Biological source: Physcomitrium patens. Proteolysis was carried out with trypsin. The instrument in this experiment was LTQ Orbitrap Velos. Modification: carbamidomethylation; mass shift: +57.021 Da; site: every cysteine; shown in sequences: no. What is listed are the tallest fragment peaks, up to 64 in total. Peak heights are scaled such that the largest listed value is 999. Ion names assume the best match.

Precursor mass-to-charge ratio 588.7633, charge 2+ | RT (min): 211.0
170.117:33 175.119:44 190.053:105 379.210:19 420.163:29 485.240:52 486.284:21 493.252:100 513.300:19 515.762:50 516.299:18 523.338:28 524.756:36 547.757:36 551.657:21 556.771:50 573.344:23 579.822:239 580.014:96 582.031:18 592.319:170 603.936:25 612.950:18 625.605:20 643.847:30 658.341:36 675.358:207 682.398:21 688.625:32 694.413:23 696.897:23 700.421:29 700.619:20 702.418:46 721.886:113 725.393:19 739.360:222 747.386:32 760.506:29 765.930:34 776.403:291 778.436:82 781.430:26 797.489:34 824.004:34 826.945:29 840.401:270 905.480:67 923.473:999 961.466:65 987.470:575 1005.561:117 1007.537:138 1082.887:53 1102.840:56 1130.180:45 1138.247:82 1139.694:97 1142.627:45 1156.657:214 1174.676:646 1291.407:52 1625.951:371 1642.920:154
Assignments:
175.119 y1
379.210 y3
493.252 y4
592.319 y5
739.360 y6
840.401 y7
987.470 y8
190.053 b1
675.358 y6-CH4SO
776.403 y7-CH4SO
923.473 y8-CH4SO
485.240 y8-H2O^2+
420.163 b3-H2O
Leading candidate: [+42.0106]-M[+15.9949]FTM[+15.9949]VNGFR
Probability: 99%
Lower-ranked matches: n/a
Modifications: acetylation on the N-terminus, oxidation on M1 and oxidation on M4
Chemical formula: C51H77N13O15S2
Precursor mass error: +1.4 ppm
Intensity explained: 46%
Backbone bonds with an ion: 7 of 8
From protein: NAD(P)H-quinone oxidoreductase subunit I, chloroplastic (ndhI, Q6YXP9)
Residues the ladder does not order: G7-F8